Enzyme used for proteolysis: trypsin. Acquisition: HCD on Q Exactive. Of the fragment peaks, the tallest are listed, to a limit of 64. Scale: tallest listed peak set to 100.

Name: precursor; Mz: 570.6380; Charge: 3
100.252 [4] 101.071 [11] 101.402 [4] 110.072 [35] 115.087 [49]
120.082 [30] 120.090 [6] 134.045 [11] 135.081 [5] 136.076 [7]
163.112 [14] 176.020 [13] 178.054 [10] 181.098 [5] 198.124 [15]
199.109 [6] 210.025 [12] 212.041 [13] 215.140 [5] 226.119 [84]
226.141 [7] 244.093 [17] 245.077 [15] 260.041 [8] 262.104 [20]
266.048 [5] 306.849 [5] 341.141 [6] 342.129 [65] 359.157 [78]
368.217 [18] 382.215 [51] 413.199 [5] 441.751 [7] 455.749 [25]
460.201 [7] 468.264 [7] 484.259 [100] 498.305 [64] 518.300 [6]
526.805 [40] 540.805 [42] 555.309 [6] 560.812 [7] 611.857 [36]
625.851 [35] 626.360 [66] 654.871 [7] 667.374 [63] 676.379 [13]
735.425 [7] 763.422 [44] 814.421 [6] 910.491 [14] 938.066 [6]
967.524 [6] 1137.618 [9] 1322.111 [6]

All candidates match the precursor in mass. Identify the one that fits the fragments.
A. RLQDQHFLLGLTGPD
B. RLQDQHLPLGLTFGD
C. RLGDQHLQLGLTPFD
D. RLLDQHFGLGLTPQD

It's D: RLLDQHFGLGLTPQD. b and y ions matched: 1 for A, 1 for B, 1 for C and 15 for D.

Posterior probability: 0.99
Labelled peaks:
134.045 y1
262.104 y2
359.157 y3
460.201 y4
498.305 b4
626.360 b5
763.422 b6
382.215 b6 2+
910.491 b7
455.749 b7 2+
484.259 b8 2+
540.805 b9 2+
1137.618 b10
625.851 b11 2+
676.379 b12 2+
244.093 y2-H2O
245.077 y2-NH3
342.129 y3-NH3
667.374 b12-H2O 2+
735.425 a6
181.098 int. TP-H2O
198.124 int. PQ-CO
199.109 int. TP
215.140 int. LT
226.119 int. PQ
101.071 immonium Q
110.072 immonium H
120.082 immonium F